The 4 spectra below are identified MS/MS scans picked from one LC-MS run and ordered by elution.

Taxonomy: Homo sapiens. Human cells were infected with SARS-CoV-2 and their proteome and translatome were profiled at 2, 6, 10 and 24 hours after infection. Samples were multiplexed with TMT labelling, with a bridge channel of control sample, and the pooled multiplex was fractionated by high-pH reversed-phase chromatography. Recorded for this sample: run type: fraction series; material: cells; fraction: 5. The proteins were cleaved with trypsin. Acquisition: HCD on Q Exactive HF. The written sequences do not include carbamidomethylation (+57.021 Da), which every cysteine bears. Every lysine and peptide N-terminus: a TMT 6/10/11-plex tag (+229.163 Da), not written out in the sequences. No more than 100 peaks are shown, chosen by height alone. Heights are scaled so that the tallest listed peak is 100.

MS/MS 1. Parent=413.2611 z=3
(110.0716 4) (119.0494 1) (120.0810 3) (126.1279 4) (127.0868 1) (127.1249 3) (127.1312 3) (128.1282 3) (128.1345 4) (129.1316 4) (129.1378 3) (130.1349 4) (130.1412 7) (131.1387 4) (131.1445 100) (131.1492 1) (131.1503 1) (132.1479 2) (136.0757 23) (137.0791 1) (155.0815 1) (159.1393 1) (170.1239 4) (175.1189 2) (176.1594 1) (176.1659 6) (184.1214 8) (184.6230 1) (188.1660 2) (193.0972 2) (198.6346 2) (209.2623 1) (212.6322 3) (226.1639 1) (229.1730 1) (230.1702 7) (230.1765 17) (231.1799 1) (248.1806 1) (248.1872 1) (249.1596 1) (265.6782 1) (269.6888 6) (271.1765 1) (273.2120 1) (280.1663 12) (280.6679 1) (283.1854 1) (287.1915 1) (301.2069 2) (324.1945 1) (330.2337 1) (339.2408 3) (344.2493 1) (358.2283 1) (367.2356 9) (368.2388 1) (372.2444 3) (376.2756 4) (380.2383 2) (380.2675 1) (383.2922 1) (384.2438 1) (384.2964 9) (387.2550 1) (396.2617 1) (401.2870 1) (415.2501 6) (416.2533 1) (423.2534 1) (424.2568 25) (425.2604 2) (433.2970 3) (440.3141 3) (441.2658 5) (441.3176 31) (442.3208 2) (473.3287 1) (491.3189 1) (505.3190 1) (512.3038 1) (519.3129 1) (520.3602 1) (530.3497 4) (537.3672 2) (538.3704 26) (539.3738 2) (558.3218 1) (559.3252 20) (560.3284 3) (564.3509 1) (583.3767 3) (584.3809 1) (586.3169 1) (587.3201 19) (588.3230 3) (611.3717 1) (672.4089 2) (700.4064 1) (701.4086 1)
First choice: GAGPVPPGK (0.90)
Modified residues: only the fixed ones; Theoretical neutral mass: 1236.7596 Da; Intensity explained: 38%; Cleavages seen: 8 of 8; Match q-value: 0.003; Order not shown by the fragments: none
Assignments:
126.1279 tag reporter
127.1249 tag reporter
127.1312 tag reporter
128.1282 tag reporter
128.1345 tag reporter
129.1316 tag reporter
129.1378 tag reporter
130.1349 tag reporter
130.1412 tag reporter
131.1387 tag reporter
131.1445 tag reporter
131.1492 tag reporter
131.1503 tag reporter
132.1479 tag reporter isotope
230.1702 intact tag
265.6782 y3^2+
287.1915 b1
330.2337 a2
358.2283 b2
376.2756 y1
387.2550 a3
415.2501 b3
416.2533 b3 isotope
433.2970 y2
512.3038 b4
530.3497 y3
583.3767 a5
584.3809 a5 isotope
611.3717 b5

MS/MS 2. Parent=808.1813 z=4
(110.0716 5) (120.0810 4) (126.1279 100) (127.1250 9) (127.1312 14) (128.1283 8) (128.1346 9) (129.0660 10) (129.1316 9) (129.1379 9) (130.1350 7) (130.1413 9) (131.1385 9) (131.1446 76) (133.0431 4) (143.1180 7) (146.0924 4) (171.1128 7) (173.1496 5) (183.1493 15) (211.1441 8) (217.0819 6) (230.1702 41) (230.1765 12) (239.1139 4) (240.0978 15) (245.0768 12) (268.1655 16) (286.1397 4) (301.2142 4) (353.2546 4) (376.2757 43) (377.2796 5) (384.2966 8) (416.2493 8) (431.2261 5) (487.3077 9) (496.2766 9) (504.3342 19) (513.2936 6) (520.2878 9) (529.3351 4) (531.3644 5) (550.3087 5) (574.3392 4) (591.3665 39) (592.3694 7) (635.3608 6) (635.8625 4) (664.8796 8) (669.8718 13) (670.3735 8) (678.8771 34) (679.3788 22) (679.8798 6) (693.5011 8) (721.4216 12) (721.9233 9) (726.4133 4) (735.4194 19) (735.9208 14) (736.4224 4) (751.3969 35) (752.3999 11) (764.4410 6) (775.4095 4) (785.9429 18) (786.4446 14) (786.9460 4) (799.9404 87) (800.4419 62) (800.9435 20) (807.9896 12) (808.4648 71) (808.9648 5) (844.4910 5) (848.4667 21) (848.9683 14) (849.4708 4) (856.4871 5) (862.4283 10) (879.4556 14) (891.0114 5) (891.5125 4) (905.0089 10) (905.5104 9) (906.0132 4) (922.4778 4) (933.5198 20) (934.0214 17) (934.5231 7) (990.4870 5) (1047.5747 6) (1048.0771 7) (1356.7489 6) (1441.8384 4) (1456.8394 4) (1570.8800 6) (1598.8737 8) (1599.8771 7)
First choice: WLSTRPEVASIEPLGLDEQQCSQK (0.99)
Modified residues: only the fixed ones; Theoretical neutral mass: 3228.6855 Da; Intensity explained: 78%; Cleavages seen: 16 of 23; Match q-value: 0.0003; Order not shown by the fragments: S3-E7, V8-A9, L16-D17, E18-Q19
Assignments:
126.1279 tag reporter
127.1250 tag reporter
127.1312 tag reporter
128.1283 tag reporter
128.1346 tag reporter
129.1316 tag reporter
129.1379 tag reporter
130.1350 tag reporter
130.1413 tag reporter
131.1385 tag reporter
131.1446 tag reporter
133.0431 immonium C(cam)
143.1180 int(VA-CO)
171.1128 int(VA)
183.1493 int(PL-CO)
211.1441 int(PL)
217.0819 int(DE-CO)
230.1702 intact tag
245.0768 int(DE)
268.1655 int(PLG)
286.1397 int(GLD)
376.2757 y1
377.2796 y1 isotope
416.2493 b1
431.2261 y5-H2O^2+
487.3077 y2-NH3
496.2766 int(PLGLD)
504.3342 y2
529.3351 b2
550.3087 b7^2+
574.3392 y3-NH3
591.3665 y3
592.3694 y3 isotope
635.3608 b9^2+
635.8625 b9^2+ isotope
669.8718 b10-H2O^2+
670.3735 b10-H2O^2+ isotope
678.8771 b10^2+
679.3788 b10^2+ isotope
679.8798 b10^2+ 2nd isotope
726.4133 b11-H2O^2+
735.4194 b11^2+
735.9208 b11^2+ isotope
736.4224 b11^2+ 2nd isotope
751.3969 y4
752.3999 y4 isotope
799.9404 b12^2+
800.4419 b12^2+ isotope
800.9435 b12^2+ 2nd isotope
848.4667 b13^2+
848.9683 b13^2+ isotope
849.4708 b13^2+ 2nd isotope
856.4871 b5-NH3
862.4283 y5-NH3
879.4556 y5
905.0089 b14^2+
905.5104 b14^2+ isotope
906.0132 b14^2+ 2nd isotope
933.5198 b15^2+
934.0214 b15^2+ isotope
934.5231 b15^2+ 2nd isotope
990.4870 y6-NH3
1047.5747 b17^2+
1048.0771 b17^2+ isotope
1356.7489 b10
1570.8800 a12
1598.8737 b12
1599.8771 b12 isotope

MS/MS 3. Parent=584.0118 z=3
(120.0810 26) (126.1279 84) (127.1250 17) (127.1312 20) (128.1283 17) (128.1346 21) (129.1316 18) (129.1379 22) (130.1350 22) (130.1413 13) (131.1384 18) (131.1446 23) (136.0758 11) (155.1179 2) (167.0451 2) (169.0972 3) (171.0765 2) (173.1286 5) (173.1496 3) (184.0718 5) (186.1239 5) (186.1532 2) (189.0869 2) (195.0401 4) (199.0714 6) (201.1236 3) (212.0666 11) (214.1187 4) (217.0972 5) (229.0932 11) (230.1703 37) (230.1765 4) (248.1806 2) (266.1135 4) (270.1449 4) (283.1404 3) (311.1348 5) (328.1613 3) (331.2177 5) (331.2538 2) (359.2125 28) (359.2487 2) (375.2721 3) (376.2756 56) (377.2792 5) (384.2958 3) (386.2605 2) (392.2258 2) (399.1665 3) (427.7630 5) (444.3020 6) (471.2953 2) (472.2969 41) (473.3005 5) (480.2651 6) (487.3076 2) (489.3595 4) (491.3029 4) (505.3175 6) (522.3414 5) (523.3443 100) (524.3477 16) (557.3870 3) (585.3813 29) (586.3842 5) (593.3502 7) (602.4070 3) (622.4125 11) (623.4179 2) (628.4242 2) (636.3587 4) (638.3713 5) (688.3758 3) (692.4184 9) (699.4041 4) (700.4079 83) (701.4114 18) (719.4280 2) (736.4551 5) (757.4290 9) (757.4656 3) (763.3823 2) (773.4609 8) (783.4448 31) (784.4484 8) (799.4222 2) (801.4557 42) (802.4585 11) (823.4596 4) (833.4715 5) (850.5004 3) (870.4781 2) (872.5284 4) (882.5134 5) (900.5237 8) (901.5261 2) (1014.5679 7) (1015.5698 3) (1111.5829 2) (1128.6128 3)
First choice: ELLDTVNNVFK (0.99)
Modified residues: only the fixed ones; Theoretical neutral mass: 1749.0078 Da; Intensity explained: 80%; Cleavages seen: 9 of 10; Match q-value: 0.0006; Order not shown by the fragments: L3-D4
Assignments:
120.0810 immonium F
126.1279 tag reporter
127.1250 tag reporter
127.1312 tag reporter
128.1283 tag reporter
128.1346 tag reporter
129.1316 tag reporter
129.1379 tag reporter
130.1350 tag reporter
130.1413 tag reporter
131.1384 tag reporter
131.1446 tag reporter
173.1286 int(TV-CO)
186.1239 int(VN-CO)
201.1236 int(TV)
214.1187 int(VN)
229.0932 int(NN)
230.1703 intact tag
328.1613 int(VNN)
331.2177 a1
359.2125 b1
359.2487 y1-NH3
376.2756 y1
377.2792 y1 isotope
444.3020 a2
472.2969 b2
473.3005 b2 isotope
523.3443 y2
524.3477 y2 isotope
557.3870 a3
622.4125 y3
623.4179 y3 isotope
700.4079 b4
701.4114 b4 isotope
719.4280 y4-NH3
736.4551 y4
773.4609 a5
783.4448 b5-H2O
784.4484 b5-H2O isotope
801.4557 b5
802.4585 b5 isotope
833.4715 y5-NH3
850.5004 y5
872.5284 a6
882.5134 b6-H2O
900.5237 b6
901.5261 b6 isotope
1014.5679 b7
1015.5698 b7 isotope
1111.5829 b8-NH3
1128.6128 b8

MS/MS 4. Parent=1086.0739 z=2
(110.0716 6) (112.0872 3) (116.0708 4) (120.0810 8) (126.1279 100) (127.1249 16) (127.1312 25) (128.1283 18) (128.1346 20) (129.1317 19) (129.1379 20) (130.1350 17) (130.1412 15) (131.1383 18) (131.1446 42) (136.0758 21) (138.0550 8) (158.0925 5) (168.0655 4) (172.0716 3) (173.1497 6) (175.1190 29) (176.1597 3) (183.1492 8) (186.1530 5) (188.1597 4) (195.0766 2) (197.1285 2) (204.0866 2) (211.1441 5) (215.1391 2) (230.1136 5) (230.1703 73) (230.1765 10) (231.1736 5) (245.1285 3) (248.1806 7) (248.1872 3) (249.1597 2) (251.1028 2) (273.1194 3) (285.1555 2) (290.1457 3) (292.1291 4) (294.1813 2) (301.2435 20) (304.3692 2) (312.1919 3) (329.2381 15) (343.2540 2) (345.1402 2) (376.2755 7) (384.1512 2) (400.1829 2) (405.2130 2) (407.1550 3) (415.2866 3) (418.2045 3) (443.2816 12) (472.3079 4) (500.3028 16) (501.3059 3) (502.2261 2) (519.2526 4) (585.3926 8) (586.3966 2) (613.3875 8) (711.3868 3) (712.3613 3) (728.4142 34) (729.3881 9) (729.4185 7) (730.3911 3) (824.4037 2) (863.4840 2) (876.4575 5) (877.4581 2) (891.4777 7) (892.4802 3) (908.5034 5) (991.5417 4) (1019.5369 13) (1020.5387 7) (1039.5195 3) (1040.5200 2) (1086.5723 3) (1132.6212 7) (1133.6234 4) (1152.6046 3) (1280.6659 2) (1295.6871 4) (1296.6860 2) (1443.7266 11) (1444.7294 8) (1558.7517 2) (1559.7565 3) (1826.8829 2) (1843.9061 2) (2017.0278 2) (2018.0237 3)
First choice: VNGIDYQLYFPITQDR (0.99)
Modified residues: only the fixed ones; Theoretical neutral mass: 2170.1262 Da; Intensity explained: 88%; Cleavages seen: 14 of 15; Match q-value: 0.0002; Order not shown by the fragments: P11-I12
Assignments:
112.0872 immonium R-NH3
120.0810 immonium F
126.1279 tag reporter
127.1249 tag reporter
127.1312 tag reporter
128.1283 tag reporter
128.1346 tag reporter
129.1317 tag reporter
129.1379 tag reporter
130.1350 tag reporter
130.1412 tag reporter
131.1383 tag reporter
131.1446 tag reporter
136.0758 immonium Y
158.0925 y1-NH3
172.0716 int(NG)
175.1190 y1
183.1492 int(PI-CO)
197.1285 int(IT-H2O)
211.1441 int(PI)
215.1391 int(IT)
230.1136 int(TQ)
230.1703 intact tag
231.1736 intact tag isotope
245.1285 int(FP)
273.1194 y2-NH3
285.1555 int(NGI)
290.1457 y2
292.1291 int(YQ)
294.1813 int(PIT-H2O)
301.2435 a1
312.1919 int(PIT)
329.2381 b1
345.1402 int(TQD)
400.1829 int(NGID)
405.2130 int(YQL)
407.1550 int(DYQ)
415.2866 a2
418.2045 y3
443.2816 b2
472.3079 a3
500.3028 b3
501.3059 b3 isotope
502.2261 y4-NH3
519.2526 y4
585.3926 a4
586.3966 a4 isotope
613.3875 b4
711.3868 b5-NH3
712.3613 y6-NH3
728.4142 b5
729.3881 y6
729.4185 b5 isotope
730.3911 y6 isotope
863.4840 a6
876.4575 y7
877.4581 y7 isotope
891.4777 b6
892.4802 b6 isotope
991.5417 a7
1019.5369 b7
1020.5387 b7 isotope
1039.5195 y8
1040.5200 y8 isotope
1132.6212 b8
1133.6234 b8 isotope
1152.6046 y9
1280.6659 y10
1295.6871 b9
1296.6860 b9 isotope
1443.7266 y11
1444.7294 y11 isotope
1558.7517 y12
1559.7565 y12 isotope